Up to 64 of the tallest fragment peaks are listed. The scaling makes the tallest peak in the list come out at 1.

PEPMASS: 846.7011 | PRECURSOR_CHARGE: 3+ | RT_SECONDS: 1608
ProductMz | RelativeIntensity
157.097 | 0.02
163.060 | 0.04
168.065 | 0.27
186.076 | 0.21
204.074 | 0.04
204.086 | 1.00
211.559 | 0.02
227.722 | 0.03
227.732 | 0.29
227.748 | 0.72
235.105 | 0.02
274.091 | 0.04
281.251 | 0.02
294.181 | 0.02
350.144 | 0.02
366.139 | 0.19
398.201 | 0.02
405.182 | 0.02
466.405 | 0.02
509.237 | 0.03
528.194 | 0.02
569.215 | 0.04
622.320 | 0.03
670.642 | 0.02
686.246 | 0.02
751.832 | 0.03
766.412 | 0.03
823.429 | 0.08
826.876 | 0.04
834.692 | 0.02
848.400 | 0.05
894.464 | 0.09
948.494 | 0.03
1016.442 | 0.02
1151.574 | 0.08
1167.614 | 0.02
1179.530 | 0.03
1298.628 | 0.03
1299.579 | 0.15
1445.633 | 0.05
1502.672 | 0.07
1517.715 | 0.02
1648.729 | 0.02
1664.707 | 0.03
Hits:
#1 YSQDDNDGSSSSGASSVAGGQSTVFK, possible, 60%
Neutral mass: 2537.081 Da
Peaks accounted for: y9 = 894.464, y8 = 823.429, y7 = 766.412, y2 = 294.181

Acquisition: Cleaved with trypsin. Tandem mass spectra were obtained by HCD.